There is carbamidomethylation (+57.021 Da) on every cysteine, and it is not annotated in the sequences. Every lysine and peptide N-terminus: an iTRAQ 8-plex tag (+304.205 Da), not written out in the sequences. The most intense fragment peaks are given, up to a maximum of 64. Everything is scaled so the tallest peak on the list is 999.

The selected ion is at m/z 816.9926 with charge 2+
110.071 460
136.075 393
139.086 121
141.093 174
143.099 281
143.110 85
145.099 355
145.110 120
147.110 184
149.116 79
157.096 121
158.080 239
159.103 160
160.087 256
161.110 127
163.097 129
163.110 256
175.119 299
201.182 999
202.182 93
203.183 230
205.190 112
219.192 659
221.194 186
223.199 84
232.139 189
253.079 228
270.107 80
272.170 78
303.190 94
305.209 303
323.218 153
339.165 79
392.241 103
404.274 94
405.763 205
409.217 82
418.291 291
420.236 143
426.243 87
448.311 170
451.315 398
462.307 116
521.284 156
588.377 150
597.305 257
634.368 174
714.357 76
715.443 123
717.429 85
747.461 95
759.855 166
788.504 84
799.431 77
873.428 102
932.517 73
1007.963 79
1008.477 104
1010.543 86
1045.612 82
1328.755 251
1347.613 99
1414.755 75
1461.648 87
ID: SEIIQGLHK, 90%
Mods: only the fixed ones
Precursor error: -7.0 ppm
Share of listed intensity explained: 16%
Cleavages seen: 5 of 8
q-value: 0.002
Species: Penaeus vannamei
Observed mass: 1631.971 Da
Order taken from the database: I4-L7
Fragment assignments: 110.071 imm H, 451.315 y1, 305.209 whole tag, 634.368 b3, 521.284 b2, 588.377 y2, 392.241 b1, 1045.612 b7

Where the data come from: Derived from Penaeus vannamei. Conditions of this sample: material: hepatopancreas; treatment: white spot syndrome virus infection; time: 12 h post infection. Digestion protease: trypsin. Instrument: Q Exactive HF.